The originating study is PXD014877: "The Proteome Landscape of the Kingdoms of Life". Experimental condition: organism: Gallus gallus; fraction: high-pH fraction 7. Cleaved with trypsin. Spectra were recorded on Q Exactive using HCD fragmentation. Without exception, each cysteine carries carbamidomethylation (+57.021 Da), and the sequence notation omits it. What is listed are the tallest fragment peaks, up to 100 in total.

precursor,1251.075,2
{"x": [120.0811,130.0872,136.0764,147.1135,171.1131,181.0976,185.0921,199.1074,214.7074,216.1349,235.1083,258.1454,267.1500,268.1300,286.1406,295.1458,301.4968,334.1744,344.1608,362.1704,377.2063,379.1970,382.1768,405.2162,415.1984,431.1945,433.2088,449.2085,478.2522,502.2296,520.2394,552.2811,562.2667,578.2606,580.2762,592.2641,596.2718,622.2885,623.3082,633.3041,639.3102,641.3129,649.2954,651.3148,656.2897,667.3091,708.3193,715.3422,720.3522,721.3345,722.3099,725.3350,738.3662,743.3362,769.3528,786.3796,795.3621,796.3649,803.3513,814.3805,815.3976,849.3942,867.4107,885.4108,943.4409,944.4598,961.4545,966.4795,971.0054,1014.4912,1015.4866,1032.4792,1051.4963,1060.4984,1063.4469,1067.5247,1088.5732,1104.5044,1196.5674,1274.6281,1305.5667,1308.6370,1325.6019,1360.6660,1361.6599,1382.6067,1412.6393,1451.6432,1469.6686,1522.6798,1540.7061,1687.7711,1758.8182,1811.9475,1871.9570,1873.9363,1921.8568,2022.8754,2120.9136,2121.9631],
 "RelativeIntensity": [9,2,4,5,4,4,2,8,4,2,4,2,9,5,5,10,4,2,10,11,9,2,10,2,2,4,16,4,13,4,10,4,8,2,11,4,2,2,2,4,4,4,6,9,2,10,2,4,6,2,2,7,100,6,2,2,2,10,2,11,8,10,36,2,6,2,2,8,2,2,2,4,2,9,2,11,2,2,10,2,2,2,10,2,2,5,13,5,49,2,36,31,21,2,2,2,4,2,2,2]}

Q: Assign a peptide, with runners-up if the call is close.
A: FFSPTYAFAGSEETVEPYTTEK (prob. 99%)

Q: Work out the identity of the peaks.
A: 120.0811 (immonium F), 130.0872 (y1-NH3), 136.0764 (immonium Y), 147.1135 (y1), 171.1131 (internal PT-CO), 181.0976 (internal PT-H2O), 185.0921 (internal SP), 199.1074 (internal PT), 235.1083 (internal FS), 258.1454 (y2-H2O), 267.1500 (a2), 268.1300 (internal SPT-H2O), 286.1406 (internal SPT), 295.1458 (b2), 344.1608 (internal PTY-H2O), 362.1704 (internal PTY), 377.2063 (y3), 382.1768 (b3), 433.2088 (internal FSPT), 478.2522 (y4), 552.2811 (a5), 562.2667 (b5-H2O), 580.2762 (b5), 592.2641 (internal PYTTE), 623.3082 (y5-H2O), 641.3129 (y5), 651.3148 (internal PTYAFA), 715.3422 (a6), 720.3522 (y6-H2O), 721.3345 (y6-NH3), 725.3350 (b6-H2O), 738.3662 (y6), 743.3362 (b6), 786.3796 (a7), 796.3649 (b7-H2O), 814.3805 (b7), 849.3942 (y7-H2O), 867.4107 (y7), 943.4409 (b8-H2O), 961.4545 (b8), 966.4795 (y8), 1014.4912 (b9-H2O), 1015.4866 (b9-H2O iso1), 1032.4792 (b9), 1051.4963 (y19-H2O++), 1060.4984 (y19++), 1067.5247 (y9), 1196.5674 (y10), 1305.5667 (b12), 1325.6019 (y11), 1412.6393 (y12), 1451.6432 (y13-H2O), 1469.6686 (y13), 1522.6798 (y14-H2O), 1540.7061 (y14), 1687.7711 (y15), 1758.8182 (y16), 1921.8568 (y17)

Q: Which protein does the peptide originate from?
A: Protein arginine N-methyltransferase 9 (PRMT9, A0A8V0XR61, Gallus gallus), residues 334 to 355.

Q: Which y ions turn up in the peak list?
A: y1, y3, y4, y5, y6, y7, y8, y9, y10, y11, y12, y13, y14, y15, y16, y17 and y19.

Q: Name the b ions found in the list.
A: b2, b3, b5, b6, b7, b8, b9 and b12.